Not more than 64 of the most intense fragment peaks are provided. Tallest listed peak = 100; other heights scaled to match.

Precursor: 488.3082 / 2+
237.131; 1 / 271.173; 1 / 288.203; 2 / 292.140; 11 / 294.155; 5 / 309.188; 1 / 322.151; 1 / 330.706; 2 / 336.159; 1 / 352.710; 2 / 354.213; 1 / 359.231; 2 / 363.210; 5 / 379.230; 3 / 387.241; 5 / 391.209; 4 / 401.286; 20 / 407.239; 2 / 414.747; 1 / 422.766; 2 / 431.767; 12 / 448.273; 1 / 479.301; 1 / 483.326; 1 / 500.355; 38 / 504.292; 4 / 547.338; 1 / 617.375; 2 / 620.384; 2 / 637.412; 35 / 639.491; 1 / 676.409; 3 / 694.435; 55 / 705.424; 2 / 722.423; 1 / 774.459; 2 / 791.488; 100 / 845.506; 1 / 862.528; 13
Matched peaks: {"288.203": "y2 +LR", "401.286": "y3 +L", "500.355": "y4 +V", "637.412": "y5 +H", "694.435": "y6 +G", "791.488": "y7 +P", "862.528": "y8 +A", "431.767": "y8++", "271.173": "y2-NH3", "483.326": "y4-NH3", "620.384": "y5-NH3", "774.459": "y7-NH3", "845.506": "y8-NH3", "479.301": "prec-H2O++", "292.140": "internal PGH", "294.155": "internal GHV", "391.209": "internal PGHV", "407.239": "internal GHVL", "504.292": "internal PGHVL", "617.375": "internal PGHVLL"}
Peptide: LAPGHVLLR
Certainty: high
Mods: none | Precursor mass error: -0.7 ppm | Explained intensity: 90% | Bonds covered: 7 of 8 | Observed mass: 974.602 Da | Peptide ends: one end was not made by the enzyme

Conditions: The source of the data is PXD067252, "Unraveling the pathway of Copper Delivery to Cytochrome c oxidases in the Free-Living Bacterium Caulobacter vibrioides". The biological material was derived from Caulobacter vibrioides NA1000. Sample details: strain: NA1000; material: whole cells. Proteolysis: trypsin. The measurements were made on timsTOF Pro.